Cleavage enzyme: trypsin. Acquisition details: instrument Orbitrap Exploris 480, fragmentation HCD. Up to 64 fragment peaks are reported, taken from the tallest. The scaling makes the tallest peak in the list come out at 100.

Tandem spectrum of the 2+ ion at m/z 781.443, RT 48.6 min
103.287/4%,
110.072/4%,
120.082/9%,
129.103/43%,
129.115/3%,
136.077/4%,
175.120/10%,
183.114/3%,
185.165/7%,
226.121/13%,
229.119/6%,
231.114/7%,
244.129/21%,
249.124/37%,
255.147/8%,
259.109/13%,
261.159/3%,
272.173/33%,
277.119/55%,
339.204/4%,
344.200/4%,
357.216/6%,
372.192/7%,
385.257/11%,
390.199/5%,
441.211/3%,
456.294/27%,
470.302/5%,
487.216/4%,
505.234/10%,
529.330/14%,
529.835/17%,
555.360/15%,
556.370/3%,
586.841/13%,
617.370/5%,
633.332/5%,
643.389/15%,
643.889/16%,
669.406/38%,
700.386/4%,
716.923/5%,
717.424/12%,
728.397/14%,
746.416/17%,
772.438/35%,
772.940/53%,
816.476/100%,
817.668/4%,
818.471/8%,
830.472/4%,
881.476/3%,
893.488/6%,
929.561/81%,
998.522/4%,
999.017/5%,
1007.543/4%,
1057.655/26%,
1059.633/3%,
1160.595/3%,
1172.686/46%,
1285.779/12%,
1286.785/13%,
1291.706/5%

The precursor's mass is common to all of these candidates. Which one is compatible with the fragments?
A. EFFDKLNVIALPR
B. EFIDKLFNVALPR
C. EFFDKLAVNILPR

Final answer: B, EFIDKLFNVALPR.

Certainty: 99%
Assigned peaks: immonium F = 120.082 | immonium R = 129.115 | y1 = 175.120 | ID internal = 229.119 | DK internal = 244.129 | a2 = 249.124 | y2-NH3 = 255.147 | b2-H2O = 259.109 | FI internal = 261.159 | y2 = 272.173 | b2 = 277.119 | IDK internal = 357.216 | b3-H2O = 372.192 | y3 = 385.257 | b3 = 390.199 | y4 = 456.294 | IDKL internal = 470.302 | b4-H2O = 487.216 | b4 = 505.234 | y9^2+ = 529.330 | y9^2+ 13C = 529.835 | y5 = 555.360 | y10^2+ = 586.841 | b5 = 633.332 | y11^2+ = 643.389 | y11^2+ 13C = 643.889 | y6 = 669.406 | y12^2+ = 716.923 | b6-H2O = 728.397 | b6 = 746.416 | precursor-H2O^2+ = 772.438 | precursor-NH3^2+ = 772.940 | y7 = 816.476 | b7 = 893.488 | y8 = 929.561 | y9 = 1057.655 | b10-NH3 = 1160.595 | y10 = 1172.686 | y11 = 1285.779 | y11 13C = 1286.785